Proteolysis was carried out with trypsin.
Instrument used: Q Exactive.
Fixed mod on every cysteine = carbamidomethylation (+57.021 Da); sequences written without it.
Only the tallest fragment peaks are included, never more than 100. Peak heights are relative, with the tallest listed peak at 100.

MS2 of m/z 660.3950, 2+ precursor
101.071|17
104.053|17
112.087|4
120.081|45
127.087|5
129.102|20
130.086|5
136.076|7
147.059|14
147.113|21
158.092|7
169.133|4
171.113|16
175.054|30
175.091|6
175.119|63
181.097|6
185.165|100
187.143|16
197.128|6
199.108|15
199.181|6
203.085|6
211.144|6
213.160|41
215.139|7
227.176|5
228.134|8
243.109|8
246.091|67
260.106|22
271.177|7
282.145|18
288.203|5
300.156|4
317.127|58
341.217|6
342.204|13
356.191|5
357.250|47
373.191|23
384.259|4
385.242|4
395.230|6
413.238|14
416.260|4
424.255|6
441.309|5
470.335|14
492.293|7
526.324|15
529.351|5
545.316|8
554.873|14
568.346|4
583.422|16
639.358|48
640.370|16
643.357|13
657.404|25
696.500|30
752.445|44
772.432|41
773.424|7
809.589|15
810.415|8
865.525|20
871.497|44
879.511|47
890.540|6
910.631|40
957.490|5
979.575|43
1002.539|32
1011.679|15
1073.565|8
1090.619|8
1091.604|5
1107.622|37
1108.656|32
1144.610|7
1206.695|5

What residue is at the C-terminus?
Arginine, symbol R.

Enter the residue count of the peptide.
11 residues.

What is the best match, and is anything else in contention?
  LVQNLIFFVAR [0.99]

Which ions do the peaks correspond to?
| m/z | ion |
|---|---|
| 175.119 | y1 |
| 492.293 | y4 |
| 639.358 | y5 |
| 752.445 | y6 |
| 865.525 | y7 |
| 979.575 | y8 |
| 1107.622 | y9 |
| 1206.695 | y10 |
| 213.160 | b2 |
| 341.217 | b3 |
| 568.346 | b5 |
| 158.092 | y1-NH3 |
| 1090.619 | y9-NH3 |
| 185.165 | a2 |
| 356.191 | internal-QNL |
| 101.071 | imm. Q |
| 112.087 | imm. R-NH3 |
| 120.081 | imm. F |

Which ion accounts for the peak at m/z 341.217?
Ion: b3. m/z: 341.217. Corresponds to the first 3 residues (LVQ), charge 1+.